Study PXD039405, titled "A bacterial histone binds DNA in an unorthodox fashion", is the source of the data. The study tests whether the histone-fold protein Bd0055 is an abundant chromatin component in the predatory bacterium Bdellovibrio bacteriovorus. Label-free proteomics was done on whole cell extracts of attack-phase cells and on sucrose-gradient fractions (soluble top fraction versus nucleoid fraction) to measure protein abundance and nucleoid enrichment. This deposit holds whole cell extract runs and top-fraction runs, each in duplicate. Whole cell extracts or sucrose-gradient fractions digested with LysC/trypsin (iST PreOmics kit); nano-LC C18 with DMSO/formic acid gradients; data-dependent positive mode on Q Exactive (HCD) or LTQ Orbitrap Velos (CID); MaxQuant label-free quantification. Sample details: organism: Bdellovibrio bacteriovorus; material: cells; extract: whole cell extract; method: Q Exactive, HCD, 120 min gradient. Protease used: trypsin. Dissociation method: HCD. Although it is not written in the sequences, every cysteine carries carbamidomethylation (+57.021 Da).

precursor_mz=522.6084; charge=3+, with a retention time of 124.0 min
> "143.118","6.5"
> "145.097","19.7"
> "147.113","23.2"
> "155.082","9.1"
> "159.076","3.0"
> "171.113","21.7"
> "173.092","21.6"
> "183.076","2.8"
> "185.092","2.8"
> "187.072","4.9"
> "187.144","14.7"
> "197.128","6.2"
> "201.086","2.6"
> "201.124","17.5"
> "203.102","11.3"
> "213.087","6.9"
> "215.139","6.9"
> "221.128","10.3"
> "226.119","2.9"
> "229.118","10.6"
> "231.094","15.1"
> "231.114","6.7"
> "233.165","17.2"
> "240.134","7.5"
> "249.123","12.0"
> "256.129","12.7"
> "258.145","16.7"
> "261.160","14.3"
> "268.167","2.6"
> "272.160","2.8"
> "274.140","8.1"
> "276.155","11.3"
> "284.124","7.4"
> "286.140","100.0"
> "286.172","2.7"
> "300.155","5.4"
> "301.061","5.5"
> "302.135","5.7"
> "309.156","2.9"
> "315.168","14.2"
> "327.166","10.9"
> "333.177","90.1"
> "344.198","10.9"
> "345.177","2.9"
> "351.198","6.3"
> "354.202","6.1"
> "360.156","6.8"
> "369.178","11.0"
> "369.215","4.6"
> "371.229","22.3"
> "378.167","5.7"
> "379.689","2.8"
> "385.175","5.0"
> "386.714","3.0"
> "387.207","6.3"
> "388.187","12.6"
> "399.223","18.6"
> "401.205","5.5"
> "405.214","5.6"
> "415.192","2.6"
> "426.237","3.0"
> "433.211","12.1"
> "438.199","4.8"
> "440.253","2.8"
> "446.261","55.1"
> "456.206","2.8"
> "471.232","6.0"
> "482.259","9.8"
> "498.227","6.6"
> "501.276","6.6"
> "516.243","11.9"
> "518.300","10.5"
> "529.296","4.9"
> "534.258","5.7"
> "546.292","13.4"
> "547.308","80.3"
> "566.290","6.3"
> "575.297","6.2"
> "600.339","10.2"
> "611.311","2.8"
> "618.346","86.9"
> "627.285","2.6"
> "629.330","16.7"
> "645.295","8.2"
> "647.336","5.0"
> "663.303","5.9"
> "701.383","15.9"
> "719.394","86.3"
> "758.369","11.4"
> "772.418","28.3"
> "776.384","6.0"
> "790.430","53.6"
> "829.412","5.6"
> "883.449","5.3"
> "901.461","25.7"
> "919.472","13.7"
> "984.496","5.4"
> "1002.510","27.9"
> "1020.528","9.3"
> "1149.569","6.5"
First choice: LGDLFTEATATIGEK
How sure: 99%
Alternatives: none
Precursor error: +3.1 ppm | Explained intensity: 84% | Bonds covered: 13 of 14 | Species: Bdellovibrio bacteriovorus | Measured neutral mass: 1564.803 Da | Residues the ladder does not order: L1-G2
Annotated peaks: 147.113 [y1 +K], 276.155 [y2 +E], 333.177 [y3 +G], 446.261 [y4 +I], 547.308 [y5 +T], 618.346 [y6 +A], 719.394 [y7 +T], 790.430 [y8 +A], 919.472 [y9 +E], 1020.528 [y10 +T], 171.113 [b2 +LG], 286.140 [b3 +D], 399.223 [b4 +L], 546.292 [b5 +F], 647.336 [b6 +T], 776.384 [b7 +E], 315.168 [y3-H2O], 529.296 [y5-H2O], 600.339 [y6-H2O], 701.383 [y7-H2O], 351.198 [y7-H2O²⁺], 772.418 [y8-H2O], 386.714 [y8-H2O²⁺], 387.207 [y8-NH3²⁺], 901.461 [y9-H2O], 1002.510 [y10-H2O], 1149.569 [y11-H2O], 575.297 [y11-H2O²⁺], 629.330 [b6-H2O], 758.369 [b7-H2O], 829.412 [b8-H2O], 143.118 [a2], 258.145 [a3], 371.229 [a4], 518.300 [a5], 145.097 [int. AT-CO], 155.082 [int. AT-H2O], 159.076 [int. GE-CO], 173.092 [int. AT], 183.076 [int. EA-H2O], 187.072 [int. GE], 187.144 [int. TI-CO], 197.128 [int. TI-H2O], 201.086 [int. EA], 201.124 [int. DL-CO], 215.139 [int. TI], 221.128 [int. FT-CO], 229.118 [int. DL], 231.114 [int. FT-H2O], 233.165 [int. LF-CO], 249.123 [int. FT], 256.129 [int. TAT-H2O], 261.160 [int. LF], 272.160 [int. TIG], 274.140 [int. TAT], 284.124 [int. TEA-H2O], 300.155 [int. IGE], 302.135 [int. TEA], 345.177 [int. ATAT], 360.156 [int. FTE-H2O], 378.167 [int. FTE], 401.205 [int. TIGE], 433.211 [int. GDLF]